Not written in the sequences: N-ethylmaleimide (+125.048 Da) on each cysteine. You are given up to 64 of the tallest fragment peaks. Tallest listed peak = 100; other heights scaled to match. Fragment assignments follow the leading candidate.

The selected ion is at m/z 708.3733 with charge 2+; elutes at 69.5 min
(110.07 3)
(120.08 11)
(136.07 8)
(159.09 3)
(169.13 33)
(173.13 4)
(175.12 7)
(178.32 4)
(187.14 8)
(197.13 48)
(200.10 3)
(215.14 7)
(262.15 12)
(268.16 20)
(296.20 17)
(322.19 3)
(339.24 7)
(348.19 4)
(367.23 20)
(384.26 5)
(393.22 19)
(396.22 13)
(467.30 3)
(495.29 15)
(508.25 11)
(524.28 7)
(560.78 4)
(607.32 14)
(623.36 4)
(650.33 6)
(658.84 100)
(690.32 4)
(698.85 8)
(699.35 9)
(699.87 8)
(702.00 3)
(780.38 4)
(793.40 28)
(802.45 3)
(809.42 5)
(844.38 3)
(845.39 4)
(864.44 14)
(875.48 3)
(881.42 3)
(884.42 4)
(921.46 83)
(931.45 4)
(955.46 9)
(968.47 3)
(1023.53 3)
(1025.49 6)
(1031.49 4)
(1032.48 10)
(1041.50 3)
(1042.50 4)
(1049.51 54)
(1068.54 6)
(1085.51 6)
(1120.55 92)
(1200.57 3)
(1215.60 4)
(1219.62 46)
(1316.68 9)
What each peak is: {"175.12": "y1 +R", "322.19": "y2 +F", "393.22": "y3 +A", "508.25": "y4 +D", "607.32": "y5 +V", "793.40": "y6 +W", "864.44": "y7 +A", "921.46": "y8 +G", "1049.51": "y9 +Q", "1120.55": "y10 +A", "560.78": "y10^2", "1219.62": "y11 +V", "1316.68": "y12 +P", "658.84": "y12^2", "197.13": "b2 +VP", "296.20": "b3 +V", "367.23": "b4 +A", "495.29": "b5 +Q", "809.42": "b8 +GAW", "1023.53": "b10 +VD", "1032.48": "y9-17", "650.33": "y12-17^2", "169.13": "a2", "339.24": "a4", "467.30": "a5", "699.87": "precursor-17^2", "200.10": "int(AQ)", "268.16": "int(PVA)", "396.22": "int(PVAQ)", "524.28": "int(PVAQGA)", "120.08": "imm. F", "159.09": "imm. W"}
Likeliest peptide: VPVAQGAWVDAFR (confidence 99%)
PTMs: none | Elemental formula: C66H98N18O17 | Explained intensity: 82% | Bonds covered: 12 of 12 | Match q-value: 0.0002 | Observed mass: 1414.732 Da

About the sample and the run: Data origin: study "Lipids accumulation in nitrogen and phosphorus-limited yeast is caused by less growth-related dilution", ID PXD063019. The study's record names Yarrowia lipolytica and Rhodotorula toruloides. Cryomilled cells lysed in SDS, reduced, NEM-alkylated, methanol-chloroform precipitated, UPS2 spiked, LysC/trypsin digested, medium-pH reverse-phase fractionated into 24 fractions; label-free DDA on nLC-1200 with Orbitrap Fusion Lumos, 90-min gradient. Conditions of this sample: strain: IFO0880; material: cells; method: label-free data-dependent acquisition, Orbitrap Fusion Lumos. enzyme=trypsin. Ion dissociation was performed by HCD.